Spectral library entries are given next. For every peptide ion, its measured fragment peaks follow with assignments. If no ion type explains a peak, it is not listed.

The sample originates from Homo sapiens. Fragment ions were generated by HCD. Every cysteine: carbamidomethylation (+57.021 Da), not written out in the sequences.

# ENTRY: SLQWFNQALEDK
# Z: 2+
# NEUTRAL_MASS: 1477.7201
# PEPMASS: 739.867
Ion m/z	Abund %	Ion
102.056	9.4	imm E
120.081	56.6	imm F
129.102	36.3	y1-H2O
130.086	8.7	y1-NH3
147.113	20.5	y1
159.092	11.3	imm W
173.129	100.0	a2
201.123	51.9	b2
242.150	7.8	internal LQ
243.109	8.1	internal NQ
243.134	6.7	internal LE
262.141	22.8	y2
287.150	10.0	internal QW-CO
314.145	6.8	internal NQA
315.145	6.9	internal QW
329.181	30.8	b3
373.173	13.2	y3-H2O
391.181	13.5	y3
461.214	6.5	internal FNQA
504.267	21.4	y4
515.259	8.5	b4
575.299	25.0	y5
630.803	37.1	y10-H2O 2+
686.330	7.8	y6-NH3
703.362	10.4	y6
817.408	43.2	y7
947.444	7.6	y8-NH3
964.472	56.4	y8
1150.554	58.1	y9
1261.570	12.6	y10-NH3
1278.604	10.0	y10
Posterior probability: 99%

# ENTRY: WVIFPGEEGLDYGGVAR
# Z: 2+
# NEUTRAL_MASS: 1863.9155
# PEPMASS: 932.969
Ion m/z	Abund %	Ion
136.076	8.0	imm Y
155.081	1.6	internal PG
159.091	12.4	imm W
175.119	6.3	y1
213.160	1.8	internal VI
246.154	2.3	y2
258.160	47.9	a2
278.113	1.7	internal YGG
284.124	1.6	internal PGE
286.155	77.6	b2
399.238	27.7	b3
459.271	2.0	y5
622.331	24.8	y6
660.315	37.0	y13 2+
733.849	15.3	y14 2+
737.353	8.3	y7
907.466	13.8	y9
1036.509	10.3	y10
1165.547	2.9	y11
1222.567	13.8	y12
1319.624	100.0	y13
1466.699	29.4	y14
1579.765	10.8	y15
1580.772	17.7	y15 M+1
Posterior probability: 99%

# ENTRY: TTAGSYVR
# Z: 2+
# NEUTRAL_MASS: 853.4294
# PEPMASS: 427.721
Ion m/z	Abund %	Ion
136.075	32.9	imm Y
145.097	9.8	internal TA-CO
173.092	4.4	internal TA
175.106	26.6	a2
175.121	13.5	y1
185.091	22.6	b2-H2O
203.102	12.3	b2
256.129	3.6	b3-H2O
274.187	3.9	y2
368.191	3.0	y7-H2O 2+
418.719	16.1	prec-H2O 2+
437.251	3.6	y3
524.282	8.7	y4
581.306	51.9	y5
634.334	2.8	y6-H2O
652.339	100.0	y6
753.384	10.3	y7
Posterior probability: 99%